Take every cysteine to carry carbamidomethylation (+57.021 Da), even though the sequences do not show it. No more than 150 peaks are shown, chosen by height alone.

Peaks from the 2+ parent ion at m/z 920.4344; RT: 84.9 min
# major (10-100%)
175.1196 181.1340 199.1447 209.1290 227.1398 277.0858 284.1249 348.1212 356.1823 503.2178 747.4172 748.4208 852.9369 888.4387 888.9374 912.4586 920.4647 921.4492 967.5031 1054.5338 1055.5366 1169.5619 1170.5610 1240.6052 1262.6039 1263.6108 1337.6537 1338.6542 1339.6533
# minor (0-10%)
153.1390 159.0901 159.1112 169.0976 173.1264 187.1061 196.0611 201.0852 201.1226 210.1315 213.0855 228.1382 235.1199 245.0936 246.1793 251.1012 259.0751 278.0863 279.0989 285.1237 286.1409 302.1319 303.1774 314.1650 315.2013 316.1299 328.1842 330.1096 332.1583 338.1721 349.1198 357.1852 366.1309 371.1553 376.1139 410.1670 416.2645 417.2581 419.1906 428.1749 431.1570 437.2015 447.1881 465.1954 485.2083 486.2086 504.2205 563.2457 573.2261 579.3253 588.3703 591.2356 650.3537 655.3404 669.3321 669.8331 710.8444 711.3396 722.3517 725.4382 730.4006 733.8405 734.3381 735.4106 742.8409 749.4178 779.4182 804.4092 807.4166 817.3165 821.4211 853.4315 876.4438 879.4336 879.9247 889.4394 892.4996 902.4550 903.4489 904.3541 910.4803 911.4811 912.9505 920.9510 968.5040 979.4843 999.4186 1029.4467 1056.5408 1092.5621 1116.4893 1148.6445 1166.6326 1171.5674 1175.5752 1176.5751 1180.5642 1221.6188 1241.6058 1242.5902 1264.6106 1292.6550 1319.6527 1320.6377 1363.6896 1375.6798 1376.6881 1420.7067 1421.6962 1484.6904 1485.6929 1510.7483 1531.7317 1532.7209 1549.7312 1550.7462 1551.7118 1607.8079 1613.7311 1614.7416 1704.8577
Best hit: [+42.0106]-LAEM[+15.9949]PADSGYPAYLGAR
Probability correct: 85%
Competing matches: none in contention
Monoisotopic mass: 1838.8509 Da
Share of listed intensity explained: 62%
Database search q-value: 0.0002
Protein match: H(+)-transporting two-sector ATPase (100037424, A1E9B3)
Protein's organism: Bombyx mori
Precursor neutral mass: 1838.854 Da
Matched peaks:
* 175.12 = y1
* 303.18 = y3
* 416.26 = y4
* 579.33 = y5
* 747.42 = y7
* 910.48 = y8
* 967.50 = y9
* 1054.53 = y10
* 1169.56 = y11
* 1240.61 = y12
* 1337.65 = y13
* 669.33 = y13^2+
* 1484.69 = y14
* 742.84 = y14^2+
* 1613.73 = y15
* 227.14 = b2
* 356.18 = b3
* 503.22 = b4
* 1319.65 = y13-H2O
* 1320.64 = y13-NH3
* 710.84 = y14-CH4SO^2+
* 733.84 = y14-H2O^2+
* 734.34 = y14-NH3^2+
* 1549.73 = y15-CH4SO
* 209.13 = b2-H2O
* 338.17 = b3-H2O
* 485.21 = b4-H2O
* 199.14 = a2
* 328.18 = a3
* 888.44 = parent-CH4SO^2+
* 169.10 = internal-PA
* 259.08 = internal-EM[+15.9949]-H2O
* 277.09 = internal-EM[+15.9949]
* 284.12 = internal-PAD
* 348.12 = internal-AEM[+15.9949]
* 371.16 = internal-PADS
* 210.13 = b2-H2O iso1
* 278.09 = internal-EM[+15.9949] iso1
* 357.19 = b3 iso1
* 486.21 = b4-H2O iso1
* 504.22 = b4 iso1
* 669.83 = y13^2+ iso1
* 711.34 = y14-CH4SO^2+ iso1
* 748.42 = y7 iso1
* 749.42 = y7 iso2
* 888.94 = parent-CH4SO^2+ iso1
* 889.44 = parent-CH4SO^2+ iso2
* 911.48 = y8 iso1
* 968.50 = y9 iso1
* 1055.54 = y10 iso1
* 1056.54 = y10 iso2
* 1170.56 = y11 iso1
* 1171.57 = y11 iso2
* 1241.61 = y12 iso1
* 1338.65 = y13 iso1
* 1339.65 = y13 iso2
* 1485.69 = y14 iso1
* 1550.75 = y15-CH4SO iso1
* 1614.74 = y15 iso1

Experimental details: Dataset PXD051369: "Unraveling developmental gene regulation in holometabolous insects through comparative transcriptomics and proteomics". The sample was prepared from Bombyx mori. Conditions of this sample: material: whole animal; time: pupa, day 3 post-pupation; stage: pupa. Peptides were generated by digestion with trypsin. The instrument in this experiment was Orbitrap Exploris 480; ions were fragmented by HCD.